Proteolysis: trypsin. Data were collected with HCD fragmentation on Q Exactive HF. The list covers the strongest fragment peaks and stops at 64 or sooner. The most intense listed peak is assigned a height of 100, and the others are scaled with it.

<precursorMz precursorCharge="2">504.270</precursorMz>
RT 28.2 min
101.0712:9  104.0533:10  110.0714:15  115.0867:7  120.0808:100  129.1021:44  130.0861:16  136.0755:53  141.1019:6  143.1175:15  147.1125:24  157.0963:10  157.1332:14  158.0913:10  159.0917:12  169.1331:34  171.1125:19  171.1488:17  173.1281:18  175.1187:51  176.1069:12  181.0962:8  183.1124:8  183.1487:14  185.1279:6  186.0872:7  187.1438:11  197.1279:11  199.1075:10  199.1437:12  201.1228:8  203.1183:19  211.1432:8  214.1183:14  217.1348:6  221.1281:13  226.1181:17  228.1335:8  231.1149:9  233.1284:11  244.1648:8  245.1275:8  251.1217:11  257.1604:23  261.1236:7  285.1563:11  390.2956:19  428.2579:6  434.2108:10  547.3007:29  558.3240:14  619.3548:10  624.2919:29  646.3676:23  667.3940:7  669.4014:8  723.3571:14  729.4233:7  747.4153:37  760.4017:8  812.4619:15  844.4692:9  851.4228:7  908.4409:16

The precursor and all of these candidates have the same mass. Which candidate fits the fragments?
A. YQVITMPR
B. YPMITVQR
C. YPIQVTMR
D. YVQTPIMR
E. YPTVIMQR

Option E.

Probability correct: 0.99
Fragment annotation: 101.0712 (imm(Q)); 104.0533 (imm(M)); 136.0755 (imm(Y)); 158.0913 (y1-NH3); 175.1187 (y1); 233.1284 (a2); 261.1236 (b2); 547.3007 (y4); 646.3676 (y5); 747.4153 (y6); 844.4692 (y7)